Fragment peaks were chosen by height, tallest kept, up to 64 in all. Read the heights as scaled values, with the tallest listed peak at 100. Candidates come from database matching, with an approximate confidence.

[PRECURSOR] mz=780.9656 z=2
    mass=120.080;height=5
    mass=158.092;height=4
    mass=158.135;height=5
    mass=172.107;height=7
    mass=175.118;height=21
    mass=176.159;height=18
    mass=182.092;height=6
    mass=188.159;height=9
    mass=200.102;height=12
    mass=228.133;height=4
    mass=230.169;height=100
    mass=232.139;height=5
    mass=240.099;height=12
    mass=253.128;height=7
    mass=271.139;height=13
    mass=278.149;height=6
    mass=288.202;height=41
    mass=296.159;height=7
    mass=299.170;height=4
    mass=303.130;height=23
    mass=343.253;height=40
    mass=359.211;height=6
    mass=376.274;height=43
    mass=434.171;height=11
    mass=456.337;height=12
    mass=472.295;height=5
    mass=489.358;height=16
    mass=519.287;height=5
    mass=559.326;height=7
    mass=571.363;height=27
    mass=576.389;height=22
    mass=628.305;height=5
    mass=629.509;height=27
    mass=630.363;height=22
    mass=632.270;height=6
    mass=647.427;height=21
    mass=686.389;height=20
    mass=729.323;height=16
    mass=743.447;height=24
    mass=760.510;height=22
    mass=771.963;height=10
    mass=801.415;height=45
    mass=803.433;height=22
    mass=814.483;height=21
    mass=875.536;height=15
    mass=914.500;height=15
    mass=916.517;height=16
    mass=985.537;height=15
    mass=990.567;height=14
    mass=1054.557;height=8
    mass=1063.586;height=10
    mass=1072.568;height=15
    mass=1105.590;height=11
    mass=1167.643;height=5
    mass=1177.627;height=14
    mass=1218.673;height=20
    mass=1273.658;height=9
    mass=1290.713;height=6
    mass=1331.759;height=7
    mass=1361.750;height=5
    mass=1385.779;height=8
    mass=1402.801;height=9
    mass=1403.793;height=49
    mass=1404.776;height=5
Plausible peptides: {"(tmt)-ILDDDIASIK(tmt)": "99%"}
Modifications: a TMT 6/10/11-plex tag on the N-terminus and a TMT 6/10/11-plex tag on K10
Calculated mass: 1559.9176 Da
Bond coverage: 9 of 9
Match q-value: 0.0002
Precursor neutral mass: 1559.917 Da
Order not shown by the fragments: none
Peaks accounted for: 376.274 is y1; 489.358 is y2; 576.389 is y3; 647.427 is y4; 760.510 is y5; 875.536 is y6; 990.567 is y7; 1105.590 is y8; 1218.673 is y9; 343.253 is b1; 456.337 is b2; 571.363 is b3; 686.389 is b4; 801.415 is b5; 914.500 is b6; 985.537 is b7; 1072.568 is b8; 1054.557 is b8-H2O; 1167.643 is b9-H2O; 771.963 is precursor-H2O^2; 230.169 is tag ion

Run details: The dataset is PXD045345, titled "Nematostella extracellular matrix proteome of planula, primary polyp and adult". The material is from Nematostella vectensis. Conditions of this sample: material: decellularized mesoglea (extracellular matrix). Protein digestion was performed with trypsin. The instrument used was Q Exactive.